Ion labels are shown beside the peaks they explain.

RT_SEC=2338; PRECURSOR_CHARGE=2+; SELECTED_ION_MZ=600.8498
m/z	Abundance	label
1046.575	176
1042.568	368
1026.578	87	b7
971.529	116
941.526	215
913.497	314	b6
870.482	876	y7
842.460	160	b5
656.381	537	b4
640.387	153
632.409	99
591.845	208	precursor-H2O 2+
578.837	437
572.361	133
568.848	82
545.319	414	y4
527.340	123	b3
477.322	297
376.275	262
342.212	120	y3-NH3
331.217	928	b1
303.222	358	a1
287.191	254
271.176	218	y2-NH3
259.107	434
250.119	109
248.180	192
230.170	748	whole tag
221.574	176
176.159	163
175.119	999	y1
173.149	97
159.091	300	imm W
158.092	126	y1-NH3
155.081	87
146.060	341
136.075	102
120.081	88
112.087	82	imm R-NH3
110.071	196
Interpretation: [TMT6plex]-TPVEWALR - 0.99
Formula: C53[13C]4H90N13[15N]O14 | Calculated mass: 1199.6865 Da | Precursor error: -1.2 ppm | Share of listed intensity explained: 59% | Cleavages seen: 6 of 7 | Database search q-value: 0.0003 | Precursor neutral mass: 1199.685 Da

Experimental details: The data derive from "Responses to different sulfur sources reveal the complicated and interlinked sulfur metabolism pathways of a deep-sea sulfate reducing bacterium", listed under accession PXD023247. Species of origin: Oceanidesulfovibrio marinus. Experimental condition: run type: fraction series; strain: CS1; material: cells. Cleavage enzyme: trypsin. Instrument: Q Exactive Plus; fragmentation: HCD.